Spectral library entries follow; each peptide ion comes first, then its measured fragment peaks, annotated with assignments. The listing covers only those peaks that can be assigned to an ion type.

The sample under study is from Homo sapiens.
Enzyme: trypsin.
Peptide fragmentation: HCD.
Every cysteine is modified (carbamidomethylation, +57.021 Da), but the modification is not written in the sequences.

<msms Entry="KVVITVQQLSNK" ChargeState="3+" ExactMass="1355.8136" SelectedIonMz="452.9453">
<mz>101.071 129.102 130.086 147.113 261.156 348.188 440.322 461.274 523.360 541.370 572.303 589.331 640.439 700.356 717.385</mz>
<I>30 100 22 32 17 25 10 18 19 22 14 12 11 16 10</I>
<annotation>"imm. Q" "y1-18" "y1-17" "y1" "y2" "y3" "b4" "y4" "b5-18" "b5" "y5-17" "y5" "b6" "y6-17" "y6"</annotation>
</msms>
Estimated probability: 0.99

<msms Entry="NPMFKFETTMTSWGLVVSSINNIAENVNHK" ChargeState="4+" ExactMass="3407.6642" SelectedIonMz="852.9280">
<mz>159.092 212.104 244.109 270.182 284.173 326.117 343.144 398.216 490.213 611.328 676.852 720.367 740.370 761.386 769.902 794.380 811.408 819.436 875.980 894.419 904.489 924.491 997.527 1038.536 1041.044 1091.571 1096.516 1135.550 1152.578 1265.665 1352.693 1439.730 1538.796</mz>
<I>74 18 12 23 12 12 21 23 12 28 17 42 26 12 59 14 100 46 20 13 72 19 31 25 18 15 17 12 49 11 17 37 18</I>
<annotation>"imm. W" "b2" "internal WG" "internal GLV" "y2" "b3-17" "b3" "y3" "b4" "y5" "y12^2" "y13^2" "y6" "y14-17^2" "y14^2" "y7-17" "y7" "y15^2" "y16^2" "b7" "y17^2" "y8" "y18^2" "y9" "y19^2" "y20^2" "b9" "y10-17" "y10" "y11" "y12" "y13" "y14"</annotation>
</msms>
Estimated probability: 0.99

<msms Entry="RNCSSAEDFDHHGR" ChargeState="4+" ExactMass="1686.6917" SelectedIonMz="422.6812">
<mz>102.055 110.072 120.081 175.119 195.088 216.095 232.140 253.633 271.151 294.121 369.199 375.675 431.181 442.194 497.710 506.258 506.714 518.214 533.228 542.232 585.750 587.236 605.246 621.285 676.285 883.379</mz>
<I>6 100 5 24 15 6 19 11 15 5 24 7 24 17 17 25 20 13 6 22 18 14 14 16 5 10</I>
<annotation>"imm. E" "imm. H" "imm. F" "y1" "internal HG" "b3^2" "y2" "y4^2" "b2" "b5-18^2" "y3" "y6-18^2" "b3" "y7^2" "y8-18^2" "y4" "y8^2" "b4" "y9-18^2" "y9^2" "y10^2" "b5-18" "b5" "y5" "b6" "y7"</annotation>
</msms>
Estimated probability: 0.99

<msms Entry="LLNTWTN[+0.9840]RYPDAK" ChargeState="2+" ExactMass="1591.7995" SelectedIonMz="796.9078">
<mz>129.102 130.087 147.113 198.088 199.181 200.139 213.087 216.098 218.150 227.176 341.218 430.230 576.279 593.301 674.824 675.307 683.825 740.374 749.395 787.901 864.428 965.471 1151.544 1163.581 1252.591 1348.620 1366.636 1375.670</mz>
<I>42 20 39 6 56 8 7 9 100 30 18 22 6 7 9 5 45 9 21 10 18 44 49 24 21 8 35 64</I>
<annotation>"y1-18" "y1-17" "y1" "internal NT-18" "a2" "y2-18" "internal PD" "internal NT" "y2" "b2" "b3" "y4" "y9^2" "y5" "y11-18^2" "y11-17^2" "y11^2" "y12^2" "y6" "prec-18^2" "y7" "y8" "y9" "b9" "y10" "y11-18" "y11" "b11"</annotation>
</msms>
Estimated probability: 0.99